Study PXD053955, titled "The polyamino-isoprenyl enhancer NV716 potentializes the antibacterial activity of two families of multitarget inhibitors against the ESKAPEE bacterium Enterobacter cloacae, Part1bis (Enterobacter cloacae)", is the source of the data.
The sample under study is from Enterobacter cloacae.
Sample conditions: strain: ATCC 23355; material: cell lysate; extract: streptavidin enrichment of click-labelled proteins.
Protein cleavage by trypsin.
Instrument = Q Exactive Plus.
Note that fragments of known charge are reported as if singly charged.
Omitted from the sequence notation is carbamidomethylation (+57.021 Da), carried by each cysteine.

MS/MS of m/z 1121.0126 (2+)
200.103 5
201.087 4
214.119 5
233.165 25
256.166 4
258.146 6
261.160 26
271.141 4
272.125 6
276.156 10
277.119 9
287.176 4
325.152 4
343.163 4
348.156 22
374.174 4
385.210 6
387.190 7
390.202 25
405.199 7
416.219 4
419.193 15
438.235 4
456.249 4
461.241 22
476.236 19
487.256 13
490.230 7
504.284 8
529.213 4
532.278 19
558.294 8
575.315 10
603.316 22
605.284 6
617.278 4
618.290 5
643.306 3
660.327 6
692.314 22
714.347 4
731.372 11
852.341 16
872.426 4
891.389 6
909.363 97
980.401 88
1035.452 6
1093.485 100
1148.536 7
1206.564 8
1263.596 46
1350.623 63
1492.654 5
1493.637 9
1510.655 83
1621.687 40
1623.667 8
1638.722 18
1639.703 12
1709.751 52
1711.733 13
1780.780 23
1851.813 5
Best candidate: LFEAAAQCSGILAGCSEAEEK
P(correct): 0.99
Modifications: only the fixed ones; Calculated monoisotopic mass: 2240.0089 Da; Backbone bonds with an ion: 18 of 20; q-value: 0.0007; From protein: Octaprenyl diphosphate synthase (ispB, A0A7H8UCN1); Protein positions: 174-194; Organism: Enterobacter cloacae; Order not fixed by the main ion series: L1-F2, E20-K21
What each peak is:
200.103 5 int. AQ
201.087 4 int. EA
214.119 5 int. AAA
233.165 25 a2
256.166 4 n/a
258.146 6 y2-H2O
261.160 26 b2
271.141 4 int. AAQ
272.125 6 int. EAA
276.156 10 y2
277.119 9 int. FE
287.176 4 n/a
325.152 4 n/a
343.163 4 int. EAAA
348.156 22 int. FEA
374.174 4 n/a
385.210 6 n/a
387.190 7 y3-H2O
390.202 25 b3
405.199 7 y3
416.219 4 n/a
419.193 15 int. FEAA
438.235 4 n/a
456.249 4 n/a
461.241 22 b4
476.236 19 y4
487.256 13 n/a
490.230 7 n/a
504.284 8 a5
529.213 4 n/a
532.278 19 b5
558.294 8 n/a
575.315 10 n/a
603.316 22 b6
605.284 6 y5
617.278 4 n/a
618.290 5 n/a
643.306 3 n/a
660.327 6 n/a
692.314 22 y6
714.347 4 b7-NH3
731.372 11 b7
852.341 16 y7
872.426 4 n/a
891.389 6 n/a
909.363 97 y8
980.401 88 y9
1035.452 6 b10
1093.485 100 y10
1148.536 7 b11
1206.564 8 y11
1263.596 46 y12
1350.623 63 y13
1492.654 5 y14-H2O
1493.637 9 y14-NH3
1510.655 83 y14
1621.687 40 y15-NH3
1623.667 8 n/a
1638.722 18 y15
1639.703 12 n/a
1709.751 52 y16
1711.733 13 n/a
1780.780 23 y17
1851.813 5 y18